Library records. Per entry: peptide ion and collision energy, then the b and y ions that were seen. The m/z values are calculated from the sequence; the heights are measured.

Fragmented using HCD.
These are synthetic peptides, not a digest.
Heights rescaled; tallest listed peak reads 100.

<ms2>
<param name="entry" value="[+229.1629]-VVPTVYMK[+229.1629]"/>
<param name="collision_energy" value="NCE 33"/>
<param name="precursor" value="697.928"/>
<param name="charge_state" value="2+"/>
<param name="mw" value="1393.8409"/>
<mz>329.24 376.28 428.31 484.28 507.32 533.81 626.41 670.38 725.48 769.45 870.50 888.54 967.55 1019.58 1066.62</mz>
<intensity>62 17 70 3 13 2 4 23 9 7 5 6 100 4 27</intensity>
<assignment>"b1" "y1" "b2" "y6++" "y2" "y7++" "b4" "y3" "b5" "y4" "y5" "b6" "y6" "b7" "y7"</assignment>
</ms2>

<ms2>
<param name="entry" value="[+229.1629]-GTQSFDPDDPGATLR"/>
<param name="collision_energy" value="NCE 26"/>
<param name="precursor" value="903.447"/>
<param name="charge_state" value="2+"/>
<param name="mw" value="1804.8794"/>
<mz>175.12 388.24 516.30 603.33 614.36 729.39 750.40 865.43 941.47 1077.51 1192.53</mz>
<intensity>3 1 2 2 100 9 2 43 27 9 53</intensity>
<assignment>"y1" "b2" "b3" "b4" "y6" "y7" "b5" "b6" "y9" "b8" "b9"</assignment>
</ms2>

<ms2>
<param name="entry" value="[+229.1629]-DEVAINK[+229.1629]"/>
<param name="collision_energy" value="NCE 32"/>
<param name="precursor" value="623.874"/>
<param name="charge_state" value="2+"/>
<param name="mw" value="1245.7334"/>
<mz>345.20 376.28 474.24 490.32 573.31 603.40 644.35 674.44 757.43 773.51 871.47 902.55</mz>
<intensity>66 53 100 76 81 45 89 83 57 34 23 31</intensity>
<assignment>"b1" "y1" "b2" "y2" "b3" "y3" "b4" "y4" "b5" "y5" "b6" "y6"</assignment>
</ms2>

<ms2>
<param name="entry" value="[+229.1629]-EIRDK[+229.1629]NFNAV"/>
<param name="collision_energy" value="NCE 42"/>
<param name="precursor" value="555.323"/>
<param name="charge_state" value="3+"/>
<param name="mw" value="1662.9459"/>
<mz>118.09 189.12 303.17 314.70 359.21 372.22 472.30 550.85 596.84 607.87 628.40 653.38 681.40 738.42 743.42 921.54 1036.56</mz>
<intensity>34 30 2 12 100 46 50 11 5 11 5 43 27 26 21 9 2</intensity>
<assignment>"y1" "y2" "y3" "b3++" "b1" "b4++" "b2" "b5++" "y8++" "b6++" "b3" "y9++" "b7++" "b8++" "b4" "y6" "y7"</assignment>
</ms2>

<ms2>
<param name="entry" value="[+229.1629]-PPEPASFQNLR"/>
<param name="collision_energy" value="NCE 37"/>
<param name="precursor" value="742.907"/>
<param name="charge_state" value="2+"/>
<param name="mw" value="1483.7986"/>
<mz>175.12 288.20 327.22 402.25 424.28 466.75 530.30 553.32 650.37 677.37 721.41 764.40 808.44 835.44 932.49 955.51 1061.54 1083.57 1158.59 1197.61</mz>
<intensity>85 17 18 11 3 5 9 92 4 8 24 9 32 5 100 18 8 9 61 11</intensity>
<assignment>"y1" "y2" "b1" "y3" "b2" "y8++" "y4" "b3" "b4" "y5" "b5" "y6" "b6" "y7" "y8" "b7" "y9" "b8" "y10" "b9"</assignment>
</ms2>

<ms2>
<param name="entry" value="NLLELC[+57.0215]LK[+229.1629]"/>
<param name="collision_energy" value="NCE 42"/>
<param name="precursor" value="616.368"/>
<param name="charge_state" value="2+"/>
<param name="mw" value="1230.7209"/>
<mz>228.13 341.22 376.28 470.26 489.36 649.39 762.47 891.52 1004.60</mz>
<intensity>52 32 100 4 58 58 31 24 6</intensity>
<assignment>"b2" "b3" "y1" "b4" "y2" "y3" "y4" "y5" "y6"</assignment>
</ms2>

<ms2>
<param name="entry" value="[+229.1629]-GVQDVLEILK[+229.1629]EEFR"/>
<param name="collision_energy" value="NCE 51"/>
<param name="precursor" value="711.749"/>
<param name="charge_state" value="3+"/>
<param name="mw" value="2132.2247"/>
<mz>175.12 287.19 322.19 386.26 451.23 514.32 580.27 629.35 728.41 841.50 937.53 970.54 1050.61 1083.62 1163.70 1292.74 1405.83</mz>
<intensity>29 30 29 32 8 15 3 100 21 10 2 10 2 1 2 1 1</intensity>
<assignment>"y1" "b1" "y2" "b2" "y3" "b3" "y4" "b4" "b5" "b6" "y5" "b7" "y6" "b8" "y7" "y8" "y9"</assignment>
</ms2>

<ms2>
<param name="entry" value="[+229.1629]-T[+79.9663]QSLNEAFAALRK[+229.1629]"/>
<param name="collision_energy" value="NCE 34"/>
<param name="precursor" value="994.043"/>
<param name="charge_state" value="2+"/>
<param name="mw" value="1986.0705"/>
<mz>376.28 411.18 532.38 539.24 626.27 645.46 716.50 724.92 787.54 788.95 806.41 853.40 934.60 982.44 1005.64 1134.68 1248.73 1361.81 1448.84 1576.90</mz>
<intensity>100 92 18 24 9 12 20 14 29 68 23 12 28 18 47 19 30 18 22 27</intensity>
<assignment>"y1" "b1" "y2" "b2" "b3" "y3" "y4" "y11++" "y5" "y12++" "b12++" "b5" "y6" "b6" "y7" "y8" "y9" "y10" "y11" "y12"</assignment>
</ms2>